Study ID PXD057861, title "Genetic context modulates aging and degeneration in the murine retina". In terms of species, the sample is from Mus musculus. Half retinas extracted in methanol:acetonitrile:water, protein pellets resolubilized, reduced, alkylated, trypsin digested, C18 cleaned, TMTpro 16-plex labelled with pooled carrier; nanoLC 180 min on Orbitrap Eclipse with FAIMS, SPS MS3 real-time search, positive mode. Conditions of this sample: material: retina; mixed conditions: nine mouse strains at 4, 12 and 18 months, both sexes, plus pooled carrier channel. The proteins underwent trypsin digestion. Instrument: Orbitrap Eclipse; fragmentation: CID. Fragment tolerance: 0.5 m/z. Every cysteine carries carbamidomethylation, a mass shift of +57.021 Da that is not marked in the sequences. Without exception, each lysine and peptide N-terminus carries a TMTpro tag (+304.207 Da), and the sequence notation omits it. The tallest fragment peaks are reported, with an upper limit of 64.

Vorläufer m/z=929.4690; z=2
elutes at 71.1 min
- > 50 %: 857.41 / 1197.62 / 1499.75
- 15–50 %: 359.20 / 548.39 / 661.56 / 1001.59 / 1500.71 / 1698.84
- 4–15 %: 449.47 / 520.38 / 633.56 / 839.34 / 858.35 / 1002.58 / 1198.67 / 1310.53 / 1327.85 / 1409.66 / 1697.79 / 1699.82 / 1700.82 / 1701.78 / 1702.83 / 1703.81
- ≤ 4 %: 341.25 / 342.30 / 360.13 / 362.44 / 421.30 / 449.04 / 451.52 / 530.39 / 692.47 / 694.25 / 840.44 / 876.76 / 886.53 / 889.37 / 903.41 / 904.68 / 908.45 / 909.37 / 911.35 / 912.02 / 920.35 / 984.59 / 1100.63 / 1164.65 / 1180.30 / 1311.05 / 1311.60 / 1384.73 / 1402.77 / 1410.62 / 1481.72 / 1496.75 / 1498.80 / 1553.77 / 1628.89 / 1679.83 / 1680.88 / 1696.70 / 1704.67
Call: GSVLPQDYYGDPSR
Match probability: 0.99
Mass error: +0.3 ppm | Explained intensity: 80% | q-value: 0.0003 | Order taken from the database: P5-Q6, P12-R14
Peaks accounted for: y3-18 (341.25), y3 (359.20), y3 13C (360.13), b1 (362.44), a2 (421.30), b2 (449.47), a3 (520.38), b3-18 (530.39), b3 (548.39), a4 (633.56), b4 (661.56), y6 (694.25), y7-18 (839.34), y7 (857.41), y7 13C (858.35), b6 (886.53), b7-17 (984.59), b7 (1001.59), b7 13C (1002.58), b8 (1164.65), y10 (1197.62), y10 13C (1198.67), y11 (1310.53), b9 (1327.85), b10 (1384.73), y12 (1409.66), y12 13C (1410.62), b11-18 (1481.72), y13 (1496.75), b11 (1499.75), b11 13C (1500.71)